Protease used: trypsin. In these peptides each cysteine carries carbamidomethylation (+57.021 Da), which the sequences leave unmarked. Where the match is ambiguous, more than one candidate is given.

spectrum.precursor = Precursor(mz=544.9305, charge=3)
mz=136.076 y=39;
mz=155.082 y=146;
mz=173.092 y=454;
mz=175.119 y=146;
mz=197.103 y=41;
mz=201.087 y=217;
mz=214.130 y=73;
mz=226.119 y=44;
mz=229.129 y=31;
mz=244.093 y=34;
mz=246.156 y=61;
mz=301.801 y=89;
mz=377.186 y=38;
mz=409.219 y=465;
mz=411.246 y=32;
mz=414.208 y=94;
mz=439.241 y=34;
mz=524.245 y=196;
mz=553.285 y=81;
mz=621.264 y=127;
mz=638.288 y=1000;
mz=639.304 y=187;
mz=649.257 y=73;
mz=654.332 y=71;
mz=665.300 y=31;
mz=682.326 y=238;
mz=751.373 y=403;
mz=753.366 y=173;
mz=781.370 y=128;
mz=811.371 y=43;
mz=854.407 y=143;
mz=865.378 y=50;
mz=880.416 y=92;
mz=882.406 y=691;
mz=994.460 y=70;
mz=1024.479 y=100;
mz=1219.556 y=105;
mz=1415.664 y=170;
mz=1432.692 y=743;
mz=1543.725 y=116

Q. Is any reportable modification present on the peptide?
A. No, nothing to report.

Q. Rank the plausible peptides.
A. {"AEGRPQNEINDYAR": "high"}

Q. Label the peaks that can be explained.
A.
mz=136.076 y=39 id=Y immonium;
mz=155.082 y=146 id=unknown;
mz=173.092 y=454 id=a2;
mz=175.119 y=146 id=y1;
mz=197.103 y=41 id=unknown;
mz=201.087 y=217 id=b2;
mz=214.130 y=73 id=int. GR;
mz=226.119 y=44 id=int. PQ;
mz=229.129 y=31 id=y2-NH3;
mz=244.093 y=34 id=int. NE;
mz=246.156 y=61 id=y2;
mz=301.801 y=89 id=unknown;
mz=377.186 y=38 id=b7(2+);
mz=409.219 y=465 id=y3;
mz=411.246 y=32 id=unknown;
mz=414.208 y=94 id=b4;
mz=439.241 y=34 id=int. GRPQ;
mz=524.245 y=196 id=y4;
mz=553.285 y=81 id=unknown;
mz=621.264 y=127 id=y5-NH3;
mz=638.288 y=1000 id=y5;
mz=639.304 y=187 id=unknown;
mz=649.257 y=73 id=unknown;
mz=654.332 y=71 id=unknown;
mz=665.300 y=31 id=unknown;
mz=682.326 y=238 id=unknown;
mz=751.373 y=403 id=y6;
mz=753.366 y=173 id=b7;
mz=781.370 y=128 id=y13(2+);
mz=811.371 y=43 id=unknown;
mz=854.407 y=143 id=a8;
mz=865.378 y=50 id=b8-NH3;
mz=880.416 y=92 id=y7;
mz=882.406 y=691 id=b8;
mz=994.460 y=70 id=y8;
mz=1024.479 y=100 id=unknown;
mz=1219.556 y=105 id=unknown;
mz=1415.664 y=170 id=y12-NH3;
mz=1432.692 y=743 id=y12;
mz=1543.725 y=116 id=y13-H2O

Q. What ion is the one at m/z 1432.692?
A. Ion: y12. m/z: 1432.692. Corresponds to the last 12 residues (GRPQNEINDYAR), charge 1+.

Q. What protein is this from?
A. Fatty acid synthase subunit alpha (SMACR_00841, A0A8S8ZM27), residues 1002 to 1015.

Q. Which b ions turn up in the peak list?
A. b2, b4, b7 and b8.